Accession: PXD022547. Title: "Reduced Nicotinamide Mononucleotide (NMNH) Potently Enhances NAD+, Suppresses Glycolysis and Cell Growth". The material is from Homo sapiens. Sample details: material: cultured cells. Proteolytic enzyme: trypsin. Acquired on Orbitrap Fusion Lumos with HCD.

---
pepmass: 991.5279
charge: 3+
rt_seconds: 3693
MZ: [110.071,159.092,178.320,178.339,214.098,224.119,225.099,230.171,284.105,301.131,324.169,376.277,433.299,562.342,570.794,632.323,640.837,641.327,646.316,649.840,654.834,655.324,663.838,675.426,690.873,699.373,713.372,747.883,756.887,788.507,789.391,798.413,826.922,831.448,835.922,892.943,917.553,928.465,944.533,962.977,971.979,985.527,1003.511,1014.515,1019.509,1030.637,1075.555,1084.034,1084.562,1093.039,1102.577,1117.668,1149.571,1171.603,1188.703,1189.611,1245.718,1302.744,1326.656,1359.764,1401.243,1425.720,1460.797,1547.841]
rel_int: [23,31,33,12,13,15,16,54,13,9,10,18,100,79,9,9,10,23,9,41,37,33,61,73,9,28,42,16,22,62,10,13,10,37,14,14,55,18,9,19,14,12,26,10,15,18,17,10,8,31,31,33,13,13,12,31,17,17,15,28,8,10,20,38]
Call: WNTEDK[TMT6plex]VSHVSTGGGASLELLEGK[TMT6plex]
Posterior probability: 99%
Modified residues: a TMT 6/10/11-plex tag on K6 and a TMT 6/10/11-plex tag on K24; Precursor error: -1.3 ppm; Matched intensity: 81%; Cleavages seen: 19 of 23; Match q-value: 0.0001; Observed mass: 2971.562 Da; Stretches of unproven order: W1-N2, T3-K6
Assignments:
376.277	y1
433.299	y2
562.342	y3
675.426	y4
788.507	y5
917.553	y6
1030.637	y7
1117.668	y8
1188.703	y9
1245.718	y10
1302.744	y11
1359.764	y12
1460.797	y13
1547.841	y14
985.527	y18^2
301.131	b2
1003.511	b6
1102.577	b7
1189.611	b8
1326.656	b9
663.838	b9^2
1425.720	b10
713.372	b10^2
756.887	b11^2
835.922	b13^2
892.943	b15^2
928.465	b16^2
971.979	b17^2
1093.039	b19^2
1149.571	b20^2
284.105	b2-NH3
1084.562	b7-H2O
1171.603	b8-H2O
654.834	b9-H2O^2
655.324	b9-NH3^2
747.883	b11-H2O^2
798.413	b12-H2O^2
826.922	b13-H2O^2
962.977	b17-H2O^2
1019.509	b18-H2O^2
1084.034	b19-H2O^2
225.099	int SH
324.169	int VSH
110.071	imm(H)
159.092	imm(W)
230.171	intact tag